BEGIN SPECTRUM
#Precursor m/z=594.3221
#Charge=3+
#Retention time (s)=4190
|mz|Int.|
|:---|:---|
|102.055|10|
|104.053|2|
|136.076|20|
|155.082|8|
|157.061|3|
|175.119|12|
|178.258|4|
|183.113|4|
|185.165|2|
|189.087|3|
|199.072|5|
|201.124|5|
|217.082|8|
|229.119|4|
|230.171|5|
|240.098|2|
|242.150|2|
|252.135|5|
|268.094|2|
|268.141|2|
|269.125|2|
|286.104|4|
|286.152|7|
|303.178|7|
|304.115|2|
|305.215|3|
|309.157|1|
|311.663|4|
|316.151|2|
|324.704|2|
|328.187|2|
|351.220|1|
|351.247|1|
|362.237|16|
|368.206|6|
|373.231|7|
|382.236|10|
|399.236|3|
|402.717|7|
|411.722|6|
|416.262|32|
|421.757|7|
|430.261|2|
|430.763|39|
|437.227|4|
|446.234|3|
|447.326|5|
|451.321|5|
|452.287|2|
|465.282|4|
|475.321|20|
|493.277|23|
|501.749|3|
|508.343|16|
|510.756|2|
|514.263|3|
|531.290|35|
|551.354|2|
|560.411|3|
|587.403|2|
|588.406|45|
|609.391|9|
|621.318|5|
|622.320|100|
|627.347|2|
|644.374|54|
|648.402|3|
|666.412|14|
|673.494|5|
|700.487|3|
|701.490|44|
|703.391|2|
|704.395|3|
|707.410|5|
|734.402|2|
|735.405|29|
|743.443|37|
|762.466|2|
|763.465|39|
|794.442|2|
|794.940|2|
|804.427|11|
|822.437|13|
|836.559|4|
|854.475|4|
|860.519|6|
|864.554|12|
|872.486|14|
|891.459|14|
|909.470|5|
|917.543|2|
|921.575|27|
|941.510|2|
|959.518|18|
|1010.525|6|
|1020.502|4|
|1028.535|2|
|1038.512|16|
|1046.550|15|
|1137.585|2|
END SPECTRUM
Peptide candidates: {"[+304.2071]-GMELSSEVLDIQR": 0.99}
Mods: a TMTpro tag on the N-terminus
Share of listed intensity explained: 55%
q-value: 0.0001
Observed mass: 1779.944 Da
Fragment matches:
622.320,b(3)
644.374,y(5)
743.443,y(6)
531.290,y(4)
416.262,y(3)
735.405,b(4)
493.277,b(2)
959.518,y(8)
1038.512,b(7)
362.237,b(1)
1046.550,y(9)
872.486,y(7)
891.459,b(6)-H2O
822.437,b(5)
175.119,y(1)
804.427,b(5)-H2O
102.055,imm. E
217.082,internal SE
286.152,y(2)-NH3
303.178,y(2)
201.124,internal LS
909.470,b(6)
199.072,internal SE-H2O
707.410,a(4)
286.104,internal SSE-H2O
229.119,internal EV
854.475,y(7)-H2O
1020.502,b(7)-H2O
465.282,a(2)
183.113,internal LS-H2O
189.087,internal SE-CO
514.263,y(4)-NH3
305.215,tag ion
399.236,y(3)-NH3
328.187,internal VLD
304.115,internal SSE
627.347,y(5)-NH3
316.151,internal SEV
242.150,internal IQ
1137.585,b(8)
104.053,imm. M
794.442,a(5)
941.510,y(8)-H2O
1028.535,y(9)-H2O

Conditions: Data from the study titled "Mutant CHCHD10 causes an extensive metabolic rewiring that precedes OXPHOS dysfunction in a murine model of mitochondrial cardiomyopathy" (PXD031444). This sample is of Mus musculus origin. Recorded for this sample: material: heart. Protease used: trypsin. Mass spectrometer: Orbitrap Fusion Lumos. Fragmentation method: HCD.